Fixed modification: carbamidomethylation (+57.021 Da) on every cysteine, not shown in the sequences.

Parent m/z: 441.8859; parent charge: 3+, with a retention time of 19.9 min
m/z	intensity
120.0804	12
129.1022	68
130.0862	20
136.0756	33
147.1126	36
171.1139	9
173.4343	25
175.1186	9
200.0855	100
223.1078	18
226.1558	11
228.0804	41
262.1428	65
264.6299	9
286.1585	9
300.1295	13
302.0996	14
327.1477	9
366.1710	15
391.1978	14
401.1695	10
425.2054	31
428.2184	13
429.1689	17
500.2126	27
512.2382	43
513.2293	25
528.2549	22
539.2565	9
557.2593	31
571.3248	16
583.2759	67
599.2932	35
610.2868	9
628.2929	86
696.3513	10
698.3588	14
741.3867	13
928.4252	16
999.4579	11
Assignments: 147.1126 -> y1 +K, 262.1428 -> y2 +D, 425.2054 -> y3 +Y, 512.2382 -> y4 +S, 583.2759 -> y5 +A, 696.3513 -> y6 +I, 226.1558 -> b2 +KP, 428.2184 -> b4 +SD, 557.2593 -> b5 +E, 628.2929 -> b6 +A, 741.3867 -> b7 +I, 129.1022 -> y1-H2O, 130.0862 -> y1-NH3, 539.2565 -> b5-H2O, 610.2868 -> b6-H2O, 136.0756 -> Imm-Y
Leading candidate: KPSDEAIASYDK
Est. probability: 0.99
Molecular formula: C57H90N14O22; Calculated mass: 1322.6354 Da; Precursor mass error: +0.3 ppm; From protein: D-galactose/methyl-galactoside binding periplasmic protein MglB (mglB, D5RD12); Organism: Fusobacterium nucleatum; Neutral mass: 1322.636 Da; Order not fixed by the main ion series: K1-P2, S3-D4

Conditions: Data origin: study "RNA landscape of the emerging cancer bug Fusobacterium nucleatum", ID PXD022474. Origin (species): Fusobacterium nucleatum subsp. nucleatum ATCC 23726. Sample conditions: strain: ATCC 23726. The enzyme used for digestion was trypsin. Tandem mass spectra were obtained on Orbitrap Fusion by means of HCD fragmentation.